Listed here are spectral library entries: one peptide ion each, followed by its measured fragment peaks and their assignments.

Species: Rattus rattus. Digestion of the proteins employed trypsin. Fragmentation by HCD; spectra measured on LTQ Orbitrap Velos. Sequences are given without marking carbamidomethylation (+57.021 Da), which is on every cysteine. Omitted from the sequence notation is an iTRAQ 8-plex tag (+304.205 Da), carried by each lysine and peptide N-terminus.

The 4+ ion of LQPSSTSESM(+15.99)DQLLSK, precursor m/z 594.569
101.071  22 Imm-Q
141.094  6
143.100  8
145.103  9
145.107  9
147.109  7
153.108  9
157.097  7 int PS-CO
171.077  6
185.092  6 int PS
201.184  21
203.184  11
205.191  5
209.650  6
219.194  19
221.194  9
223.201  5
235.075  7 int SM(+15.99)
244.093  7 int DQ
254.113  6
258.109  5
273.680  12
305.210  23 whole tag
350.101  7 int SM(+15.99)D
367.127  6
390.297  8 a1
391.128  6 int M(+15.99)DQ
418.294  94 b1
435.321  9
445.120  34
451.315  37 y1
478.159  6 int SM(+15.99)DQ
518.357  10 a2
538.347  80 y2
546.352  100 b2
651.432  40 y3
730.437  7 b4
764.513  12 y4
817.467  6 b5
915.457  6 y14^2+
Confidence in the match: 99%

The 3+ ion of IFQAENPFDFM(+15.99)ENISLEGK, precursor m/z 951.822
111.950  5
141.094  5
145.102  5
201.184  15
203.184  8
219.194  16
221.194  8
277.085  9 int M(+15.99)E
295.111  6 int FM(+15.99)
305.210  9 whole tag
360.155  29 int PFD
391.128  9 int M(+15.99)EN
418.294  42 b1
424.153  5 int FM(+15.99)E
429.089  8
445.120  97
451.315  19 y1
474.199  8 int NPFD
508.337  57 y2
538.195  5 int FM(+15.99)EN
565.362  16 b2
619.372  8 y3-H2O
637.379  43 y3
675.342  7
683.851  8
693.420  22 b3
750.464  29 y4
764.458  16 b4
783.300  5 int PFDFM(+15.99)E
819.485  6 y5-H2O
837.496  100 y5
893.500  31 b5
897.343  8
920.465  5
1007.543  78 b6
1008.988  5
1064.623  10 y7
1193.668  6 y8
1251.665  8 b8
1366.690  10 b9
Confidence in the match: 99%

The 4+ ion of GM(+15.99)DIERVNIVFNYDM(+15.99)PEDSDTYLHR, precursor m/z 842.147
110.072  18 Imm-H
136.076  59 Imm-Y
175.120  49 y1
199.108  27 int PE-CO
201.185  13
227.103  22 int PE
262.120  23 int FN
263.071  13 int M(+15.99)D
312.179  29 y2
342.131  24 int PED
393.142  11 int NYD
425.264  23 y3
560.298  20 b3-CH4SO
586.323  29
588.328  19 y4
616.783  21 y10^2+
618.323  92 b8^2+
624.296  16 b3
628.868  19
642.865  32
660.866  30
674.865  100 b9^2+
689.376  62 y5
692.400  38
724.398  89 b10^2+
765.935  21
797.934  34 b11^2+
804.405  19 y6
805.900  11
810.153  17
810.402  28
810.653  28
822.956  36
854.955  49 b12^2+
891.435  51 y7
962.002  46
994.001  31 b14^2+
1006.463  64 y8
1135.508  22 y9
1232.557  53 y10
Confidence in the match: 99%